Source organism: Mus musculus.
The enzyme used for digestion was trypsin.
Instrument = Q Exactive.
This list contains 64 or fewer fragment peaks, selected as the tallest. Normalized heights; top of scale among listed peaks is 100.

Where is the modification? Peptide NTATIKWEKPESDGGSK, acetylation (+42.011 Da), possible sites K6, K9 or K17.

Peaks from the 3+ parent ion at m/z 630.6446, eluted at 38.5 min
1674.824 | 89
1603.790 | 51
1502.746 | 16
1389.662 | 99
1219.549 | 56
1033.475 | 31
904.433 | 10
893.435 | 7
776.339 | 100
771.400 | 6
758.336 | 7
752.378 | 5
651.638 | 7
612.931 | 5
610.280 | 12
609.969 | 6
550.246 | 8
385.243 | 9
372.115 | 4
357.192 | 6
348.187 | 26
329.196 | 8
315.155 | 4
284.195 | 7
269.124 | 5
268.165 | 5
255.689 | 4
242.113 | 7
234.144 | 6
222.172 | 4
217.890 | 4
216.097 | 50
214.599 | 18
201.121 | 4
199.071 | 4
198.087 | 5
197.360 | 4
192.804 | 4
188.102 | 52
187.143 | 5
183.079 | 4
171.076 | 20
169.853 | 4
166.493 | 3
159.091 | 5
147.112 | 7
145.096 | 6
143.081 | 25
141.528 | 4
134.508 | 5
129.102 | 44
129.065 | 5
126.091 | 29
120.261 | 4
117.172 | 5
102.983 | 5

K6 accounts for y11^2+ at 610.280, y10 at 1033.475 and y11 at 1219.549, which K9 cannot do. The ions y8 at 776.339, y10 at 1033.475 and y11 at 1219.549 fit K6 and not K17. Site = K6; peptide = NTATIK(ac)WEKPESDGGSK.

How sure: confident, 99%
Peaks accounted for:
m/z 126.091: Imm-K(ac)-17
m/z 129.102: y1-18
m/z 147.112: y1
m/z 159.091: Imm-W
m/z 188.102: a2
m/z 198.087: b2-18
m/z 199.071: b2-17
m/z 216.097: b2
m/z 234.144: y2
m/z 269.124: b3-18
m/z 284.195: int(IK(ac))
m/z 329.196: int(K(ac)W-28)
m/z 348.187: y4
m/z 357.192: int(K(ac)W)
m/z 385.243: int(TIK(ac))
m/z 550.246: y6
m/z 610.280: y11^2+
m/z 758.336: y8-18
m/z 776.339: y8
m/z 904.433: y9
m/z 1033.475: y10
m/z 1219.549: y11
m/z 1389.662: y12
m/z 1502.746: y13
m/z 1603.790: y14
m/z 1674.824: y15